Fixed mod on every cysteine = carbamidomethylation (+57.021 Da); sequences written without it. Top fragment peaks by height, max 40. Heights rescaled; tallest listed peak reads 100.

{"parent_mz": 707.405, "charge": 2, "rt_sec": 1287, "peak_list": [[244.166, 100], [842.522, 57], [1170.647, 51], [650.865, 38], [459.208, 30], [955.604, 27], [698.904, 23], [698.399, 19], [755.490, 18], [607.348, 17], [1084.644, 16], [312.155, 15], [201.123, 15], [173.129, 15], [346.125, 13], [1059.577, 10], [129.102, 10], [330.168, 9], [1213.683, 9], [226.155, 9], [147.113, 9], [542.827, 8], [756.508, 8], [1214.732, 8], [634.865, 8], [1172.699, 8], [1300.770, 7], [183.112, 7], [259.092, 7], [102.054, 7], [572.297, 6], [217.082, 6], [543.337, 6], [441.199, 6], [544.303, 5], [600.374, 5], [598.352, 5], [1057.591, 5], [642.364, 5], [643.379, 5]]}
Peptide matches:
#1 LSEELSGGRLKPK - 0.80
#2 LSEELSGGRIKPK - 0.15
Mass alone cannot separate the I and L versions.
Labelled peaks (best match):
E immonium: 102.054
y1-H2O: 129.102
y1: 147.113
a2: 173.129
b2-H2O: 183.112
b2: 201.123
int SE: 217.082
y2-H2O: 226.155
y2: 244.166
int EE: 259.092
b3-H2O: 312.155
b3: 330.168
int SEE: 346.125
b4-H2O: 441.199
b4: 459.208
y10^2: 542.827
b5: 572.297
y11^2: 607.348
y12^2: 650.865
precursor-H2O^2: 698.399
precursor-H2O^2 iso1: 698.904
y7: 755.490
y8: 842.522
y9: 955.604
y10: 1084.644
b11: 1170.647
y11: 1213.683

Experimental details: Material from Homo sapiens was analysed. Protease for the digest: trypsin. Which fragmentation method? HCD.